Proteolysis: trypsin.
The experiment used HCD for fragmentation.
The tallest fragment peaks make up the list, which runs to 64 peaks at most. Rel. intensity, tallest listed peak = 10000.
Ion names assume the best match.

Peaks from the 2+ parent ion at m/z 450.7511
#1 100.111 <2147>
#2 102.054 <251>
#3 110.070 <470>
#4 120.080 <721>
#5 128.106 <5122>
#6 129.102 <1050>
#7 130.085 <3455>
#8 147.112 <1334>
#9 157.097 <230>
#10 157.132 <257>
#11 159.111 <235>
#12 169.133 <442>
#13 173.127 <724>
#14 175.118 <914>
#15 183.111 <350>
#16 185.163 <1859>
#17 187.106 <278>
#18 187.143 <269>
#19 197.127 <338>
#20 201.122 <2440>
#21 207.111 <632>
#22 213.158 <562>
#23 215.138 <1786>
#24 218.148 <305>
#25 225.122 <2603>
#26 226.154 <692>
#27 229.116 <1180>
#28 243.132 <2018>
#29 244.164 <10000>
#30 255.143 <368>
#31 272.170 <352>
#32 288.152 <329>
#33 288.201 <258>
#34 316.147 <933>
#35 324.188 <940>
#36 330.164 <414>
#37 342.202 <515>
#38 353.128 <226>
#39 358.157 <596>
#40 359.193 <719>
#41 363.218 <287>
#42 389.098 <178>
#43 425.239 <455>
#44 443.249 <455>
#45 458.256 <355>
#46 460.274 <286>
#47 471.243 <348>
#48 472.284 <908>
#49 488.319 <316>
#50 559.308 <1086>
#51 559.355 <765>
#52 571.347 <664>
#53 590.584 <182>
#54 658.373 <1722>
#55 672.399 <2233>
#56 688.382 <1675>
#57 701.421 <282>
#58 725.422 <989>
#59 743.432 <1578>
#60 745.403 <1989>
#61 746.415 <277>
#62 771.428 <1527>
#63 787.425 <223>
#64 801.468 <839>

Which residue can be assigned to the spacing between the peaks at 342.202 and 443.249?
The two peaks differ by 101.047; this matches threonine (T), residue mass 101.048.

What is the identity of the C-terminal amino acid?
Residue: lysine (K).

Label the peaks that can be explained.
147.112 y1 +K, 244.164 y2 +P, 359.193 y3 +D, 458.256 y4 +V, 559.308 y5 +T, 658.373 y6 +V, 745.403 y7 +S, 243.132 b2 +(ac)-LS, 342.202 b3 +V, 443.249 b4 +T, 129.102 y1-H2O, 130.085 y1-NH3, 226.154 y2-H2O, 225.122 b2-H2O, 324.188 b3-H2O, 425.239 b4-H2O, 128.106 a1, 215.138 a2, 159.111 int(SV-CO), 173.127 int(VT-CO), 183.111 int(VT-H2O), 187.106 int(SV), 201.122 int(VT), 288.152 int(SVT), 316.147 int(TVD)

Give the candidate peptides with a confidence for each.
(ac)-LSVTVDPK, confident

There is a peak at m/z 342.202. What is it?
m/z 342.202: b3, the first 3 residues (LSV), charge 1+.

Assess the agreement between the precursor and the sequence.
Error -9.7 ppm vs. calculated m/z 450.7555.

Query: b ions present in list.
b2, b3 and b4.

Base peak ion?
m/z 244.164 is labelled y2, which refers to the last 2 residues (PK), charge 1+.